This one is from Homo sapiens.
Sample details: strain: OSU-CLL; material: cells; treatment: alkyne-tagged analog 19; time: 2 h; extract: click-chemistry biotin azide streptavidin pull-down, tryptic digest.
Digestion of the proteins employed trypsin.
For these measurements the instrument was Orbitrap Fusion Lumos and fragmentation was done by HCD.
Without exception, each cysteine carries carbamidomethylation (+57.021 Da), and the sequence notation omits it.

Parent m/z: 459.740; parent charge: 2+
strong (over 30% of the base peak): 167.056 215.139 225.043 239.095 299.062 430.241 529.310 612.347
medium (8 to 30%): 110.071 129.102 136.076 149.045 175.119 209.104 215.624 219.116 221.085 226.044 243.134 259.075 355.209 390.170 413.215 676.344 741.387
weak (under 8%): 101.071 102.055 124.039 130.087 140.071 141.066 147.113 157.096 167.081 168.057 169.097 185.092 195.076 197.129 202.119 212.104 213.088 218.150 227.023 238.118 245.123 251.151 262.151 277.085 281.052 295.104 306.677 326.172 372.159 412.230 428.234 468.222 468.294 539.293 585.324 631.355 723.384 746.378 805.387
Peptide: LEM[+15.9949]VPASR
Certainty: 0.99
Other contenders: none close
Modified residues: oxidation on M3
Explained intensity: 42%
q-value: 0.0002
Source protein: Tether containing UBX domain for GLUT4 (ASPSCR1, Q9BZE9)
Neutral mass: 917.465 Da
Fragment assignments: 102.055 is imm E | 175.119 is y1 | 215.139 is a2 | 215.624 is y4++ | 243.134 is b2 | 245.123 is y2-NH3 | 262.151 is y2 | 326.172 is b3-CH4SO | 372.159 is b3-H2O | 390.170 is b3 | 412.230 is y4-H2O | 413.215 is y4-NH3 | 430.241 is y4 | 529.310 is y5 | 612.347 is y6-CH4SO | 676.344 is y6 | 741.387 is y7-CH4SO | 805.387 is y7